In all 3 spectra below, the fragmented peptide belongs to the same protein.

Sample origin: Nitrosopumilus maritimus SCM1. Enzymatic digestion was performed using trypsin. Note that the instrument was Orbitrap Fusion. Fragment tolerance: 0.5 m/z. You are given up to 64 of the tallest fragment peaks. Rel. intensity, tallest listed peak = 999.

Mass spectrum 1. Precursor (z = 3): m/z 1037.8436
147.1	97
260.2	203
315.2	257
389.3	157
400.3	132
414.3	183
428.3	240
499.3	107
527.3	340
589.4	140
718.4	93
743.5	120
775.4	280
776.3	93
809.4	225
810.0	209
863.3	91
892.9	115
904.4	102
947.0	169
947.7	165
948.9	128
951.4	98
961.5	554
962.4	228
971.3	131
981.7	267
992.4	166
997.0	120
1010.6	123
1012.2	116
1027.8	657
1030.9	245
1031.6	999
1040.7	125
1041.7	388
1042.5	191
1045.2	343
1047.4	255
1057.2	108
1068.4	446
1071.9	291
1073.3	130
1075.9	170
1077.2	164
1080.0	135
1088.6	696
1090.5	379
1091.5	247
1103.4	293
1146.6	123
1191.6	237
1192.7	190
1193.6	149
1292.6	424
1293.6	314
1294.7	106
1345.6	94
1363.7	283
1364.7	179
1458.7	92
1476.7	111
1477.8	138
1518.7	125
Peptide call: ISNLVSEGDYDLETVLATTEGEGETVELK
Confidence: 99%
Lower-ranked matches: -
What each peak is:
y(1)	147.1
y(2)	260.2
b(3)	315.2
y(3)	389.3
a(4)	400.3
b(4)	428.3
a(5)	499.3
b(5)	527.3
y(5)	589.4
y(6)	718.4
b(7)	743.5
y(7)	775.4
y(7) 13C	776.3
b(15)-H2O++	809.4
y(8)	904.4
y(9)	961.5
y(9) 13C	962.4
b(20)++	1075.9
y(10)	1090.5
y(10) 13C	1091.5
y(11)	1191.6
y(11) 13C	1192.7
y(12)	1292.6
y(12) 13C	1293.6
y(13)-H2O	1345.6
y(13)	1363.7
y(13) 13C	1364.7
y(14)-H2O	1458.7
y(14)	1476.7
b(14)-H2O	1518.7

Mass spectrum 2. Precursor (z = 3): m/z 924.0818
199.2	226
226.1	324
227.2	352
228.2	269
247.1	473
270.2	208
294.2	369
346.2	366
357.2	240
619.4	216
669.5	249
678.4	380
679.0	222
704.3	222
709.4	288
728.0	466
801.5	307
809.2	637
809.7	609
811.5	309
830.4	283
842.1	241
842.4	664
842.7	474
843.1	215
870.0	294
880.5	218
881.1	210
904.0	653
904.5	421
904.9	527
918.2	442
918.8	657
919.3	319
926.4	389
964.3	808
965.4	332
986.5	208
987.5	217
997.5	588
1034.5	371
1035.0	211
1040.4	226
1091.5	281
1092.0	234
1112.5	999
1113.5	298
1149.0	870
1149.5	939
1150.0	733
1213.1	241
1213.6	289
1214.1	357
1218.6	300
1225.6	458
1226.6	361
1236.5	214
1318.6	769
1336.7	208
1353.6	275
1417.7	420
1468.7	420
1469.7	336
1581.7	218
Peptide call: MDVKDDEMPKLDQLDADMQEEFK
Confidence: 99%
Lower-ranked matches: -
What each peak is:
b(2)	247.1
y(2)	294.2
b(3)	346.2
b(6)	704.3
b(12)++	709.4
y(18)+++	728.0
y(20)+++	809.2
y(6)	811.5
y(21)+++	842.4
y(22)+++	880.5
y(15)++	904.0
parent-H2O+++	918.2
y(7)	926.4
b(8)	964.3
b(8) 13C	965.4
y(8)	997.5
y(18)++	1091.5
y(9)	1112.5
y(9) 13C	1113.5
y(19)++	1149.5
y(20)++	1213.1
y(10)	1225.6
y(10) 13C	1226.6
y(11)	1353.6
b(12)	1417.7
y(12)	1468.7
y(12) 13C	1469.7
y(13)	1581.7

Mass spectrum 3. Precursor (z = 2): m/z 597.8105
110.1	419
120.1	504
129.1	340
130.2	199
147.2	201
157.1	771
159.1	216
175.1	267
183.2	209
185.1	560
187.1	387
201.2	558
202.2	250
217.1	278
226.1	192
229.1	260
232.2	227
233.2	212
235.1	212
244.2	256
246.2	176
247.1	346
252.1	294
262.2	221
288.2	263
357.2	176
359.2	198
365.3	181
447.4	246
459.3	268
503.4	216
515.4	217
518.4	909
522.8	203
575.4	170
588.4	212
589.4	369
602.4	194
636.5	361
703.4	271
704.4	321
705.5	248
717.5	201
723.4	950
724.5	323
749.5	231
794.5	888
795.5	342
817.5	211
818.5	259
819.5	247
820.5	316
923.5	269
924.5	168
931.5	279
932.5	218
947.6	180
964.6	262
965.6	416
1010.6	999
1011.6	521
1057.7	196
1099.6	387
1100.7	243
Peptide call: ALSEASGSFIGR
Confidence: 99%
Lower-ranked matches: -
What each peak is:
imm. F	120.1
a(2)	157.1
y(1)	175.1
b(2)	185.1
y(2)	232.2
a(3)	244.2
y(6)	636.5
b(8)	703.4
y(7)	723.4
y(7) 13C	724.5
y(8)	794.5
y(8) 13C	795.5
y(9)	923.5
y(9) 13C	924.5
y(10)	1010.6
y(10) 13C	1011.6

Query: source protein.
A-type ATP synthase subunit A (atpA, A9A2R0).

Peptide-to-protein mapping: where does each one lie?
ALSEASGSFIGR (94-105), ISNLVSEGDYDLETVLATTEGEGETVELK (160-188), MDVKDDEMPKLDQLDADMQEEFK (561-583).

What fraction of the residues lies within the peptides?
Sequence coverage is 11% (64 of 592 residues).